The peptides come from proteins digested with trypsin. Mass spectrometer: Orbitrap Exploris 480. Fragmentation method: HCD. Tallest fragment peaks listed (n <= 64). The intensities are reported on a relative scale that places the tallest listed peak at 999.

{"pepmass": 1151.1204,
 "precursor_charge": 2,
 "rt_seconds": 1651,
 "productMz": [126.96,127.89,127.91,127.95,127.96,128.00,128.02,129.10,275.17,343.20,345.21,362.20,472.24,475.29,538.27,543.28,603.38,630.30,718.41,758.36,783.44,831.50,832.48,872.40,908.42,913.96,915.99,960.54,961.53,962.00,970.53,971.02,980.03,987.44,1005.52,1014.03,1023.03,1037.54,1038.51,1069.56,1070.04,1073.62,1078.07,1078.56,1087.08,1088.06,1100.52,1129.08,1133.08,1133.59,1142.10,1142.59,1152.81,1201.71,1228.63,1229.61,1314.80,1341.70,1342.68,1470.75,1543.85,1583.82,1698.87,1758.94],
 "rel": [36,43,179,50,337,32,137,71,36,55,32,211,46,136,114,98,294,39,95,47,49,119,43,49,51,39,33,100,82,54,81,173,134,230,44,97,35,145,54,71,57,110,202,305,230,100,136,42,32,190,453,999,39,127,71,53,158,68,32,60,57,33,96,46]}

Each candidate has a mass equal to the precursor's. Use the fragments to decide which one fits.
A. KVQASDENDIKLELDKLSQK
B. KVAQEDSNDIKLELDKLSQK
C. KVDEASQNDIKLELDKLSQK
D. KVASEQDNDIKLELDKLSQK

Option C, KVDEASQNDIKLELDKLSQK.

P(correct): 99%
Annotation: 129.10 (y1-H2O), 275.17 (y2), 343.20 (b3), 362.20 (y3), 472.24 (b4), 475.29 (y4), 543.28 (b5), 603.38 (y5), 630.30 (b6), 718.41 (y6), 758.36 (b7), 831.50 (y7), 872.40 (b8), 913.96 (b16^2), 960.54 (y8), 961.53 (b17-H2O^2), 962.00 (b17-NH3^2), 970.53 (b17^2), 971.02 (y17-H2O^2), 980.03 (y17^2), 987.44 (b9), 1005.52 (b18-NH3^2), 1014.03 (b18^2), 1037.54 (y18^2), 1069.56 (b19-NH3^2), 1073.62 (y9), 1078.07 (b19^2), 1078.56 (y19-NH3^2), 1087.08 (y19^2), 1100.52 (b10), 1142.10 (p-H2O^2), 1142.59 (p-NH3^2), 1201.71 (y10), 1228.63 (b11), 1314.80 (y11), 1341.70 (b12), 1470.75 (b13), 1543.85 (y13), 1583.82 (b14), 1698.87 (b15), 1758.94 (y15)